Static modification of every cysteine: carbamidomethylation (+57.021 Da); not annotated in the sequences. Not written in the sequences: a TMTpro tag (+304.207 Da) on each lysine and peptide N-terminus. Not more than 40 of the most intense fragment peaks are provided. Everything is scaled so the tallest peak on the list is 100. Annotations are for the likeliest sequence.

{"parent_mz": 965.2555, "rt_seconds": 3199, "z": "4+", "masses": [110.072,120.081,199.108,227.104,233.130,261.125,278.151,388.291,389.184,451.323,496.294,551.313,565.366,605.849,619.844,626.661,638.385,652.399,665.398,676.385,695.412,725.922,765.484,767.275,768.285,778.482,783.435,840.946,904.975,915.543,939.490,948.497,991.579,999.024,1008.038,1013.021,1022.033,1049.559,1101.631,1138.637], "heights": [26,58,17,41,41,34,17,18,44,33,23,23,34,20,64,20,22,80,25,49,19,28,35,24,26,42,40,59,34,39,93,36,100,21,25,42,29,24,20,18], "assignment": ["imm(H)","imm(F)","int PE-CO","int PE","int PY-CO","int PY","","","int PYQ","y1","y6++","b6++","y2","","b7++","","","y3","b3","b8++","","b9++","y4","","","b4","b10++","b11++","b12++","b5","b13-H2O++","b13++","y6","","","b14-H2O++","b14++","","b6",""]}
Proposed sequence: FNVLHWHIVDDQSFPYQSTTFPELSNK
Match confidence: very strong, 99%
Lower-ranked matches: none found
Molecular formula: C167[13C]14H263N39[15N]4O50
Calculated mass: 3856.9710 Da
Mass error: +5.7 ppm
Bonds covered: 17 of 26
Protein: Beta-hexosaminidase subunit beta (Hexb, P20060)
Protein positions: 210-236
Observed mass: 3856.993 Da

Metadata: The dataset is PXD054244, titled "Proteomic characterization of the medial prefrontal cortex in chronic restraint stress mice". The material is from Mus musculus. Sample details: material: medial prefrontal cortex. Enzymatic digestion was performed using trypsin. What were the spectra measured on? Orbitrap Fusion Lumos.